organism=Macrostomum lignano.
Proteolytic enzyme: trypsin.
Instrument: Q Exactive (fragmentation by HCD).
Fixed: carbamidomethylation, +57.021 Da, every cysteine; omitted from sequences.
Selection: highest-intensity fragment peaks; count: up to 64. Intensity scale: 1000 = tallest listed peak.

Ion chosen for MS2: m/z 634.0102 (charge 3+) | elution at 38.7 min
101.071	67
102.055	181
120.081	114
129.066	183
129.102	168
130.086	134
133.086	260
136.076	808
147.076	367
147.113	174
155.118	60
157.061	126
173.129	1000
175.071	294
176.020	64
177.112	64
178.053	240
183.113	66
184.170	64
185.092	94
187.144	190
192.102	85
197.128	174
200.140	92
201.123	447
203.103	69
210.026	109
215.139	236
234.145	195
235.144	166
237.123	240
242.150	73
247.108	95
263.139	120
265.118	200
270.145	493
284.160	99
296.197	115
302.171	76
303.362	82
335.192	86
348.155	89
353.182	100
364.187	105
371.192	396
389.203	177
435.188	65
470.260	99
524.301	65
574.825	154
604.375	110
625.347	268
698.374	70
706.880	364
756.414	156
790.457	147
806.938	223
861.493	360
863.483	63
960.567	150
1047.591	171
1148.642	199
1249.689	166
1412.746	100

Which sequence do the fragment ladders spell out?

The precursor ion (m/z 634.0102, charge 3+) has a neutral mass of 1899.009 Da.

In the y series, reading runs from the C-terminus and begins at water plus a proton (19.018):
y1 147.113: +128.095 = K
y2 234.145: +87.032 = S
y3 335.192: +101.047 = T
y5 604.375: +269.183 = a gap that may be L/I + R (this step gives no order)
y6 790.457: +186.082 = W
y7 861.493: +71.036 = A
y8 960.567: +99.074 = V
y9 1047.591: +87.024 = S
y10 1148.642: +101.051 = T
y11 1249.689: +101.047 = T
y12 1412.746: +163.057 = Y
Delta (MH+ - last y): 487.27 = a stretch of undetermined residues

b series read N-terminus first; origin at a proton (1.007):
b2 175.071: +174.064 = maybe S + S
b4 389.203: +214.132 = a gap that may be L/I + T (this step gives no order)

b 389.203 plus y 1412.746 differs from the neutral mass plus two protons by 99.07 = V

What the steps support is <174.064><214.132>VYTTSVAW<269.183>TSK; they leave the rest open.

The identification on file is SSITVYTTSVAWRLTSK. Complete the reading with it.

174.064 = SS (calculated 174.064)
214.132 = IT (calculated 214.132)
269.183 = RL (calculated 269.185)
Calculated mass 1899.010 Da; observed 1899.009 Da.

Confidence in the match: 0.99
Matched peaks:
y1-H2O	129.102
y1-NH3	130.086
Y immonium	136.076
a2	147.076
y1	147.113
b2-H2O	157.061
int. SI-CO	173.129
b2	175.071
int. SI-H2O	183.113
int. TT-H2O	185.092
int. IT-CO	187.144
int. IT-H2O	197.128
int. SI	201.123
int. TT	203.103
int. IT	215.139
y2	234.145
int. VY-CO	235.144
int. YT-CO	237.123
int. YT-H2O	247.108
int. VY	263.139
int. YT	265.118
b3-H2O	270.145
int. SIT-H2O	284.160
int. SIT	302.171
y3	335.192
int. TVY	364.187
b4-H2O	371.192
b4	389.203
b5-H2O	470.260
y9^2	524.301
y10^2	574.825
y5	604.375
y11^2	625.347
y12^2	706.880
y13^2	756.414
y6	790.457
y14^2	806.938
y7	861.493
y15^2	863.483
y8	960.567
y9	1047.591
y10	1148.642
y11	1249.689
y12	1412.746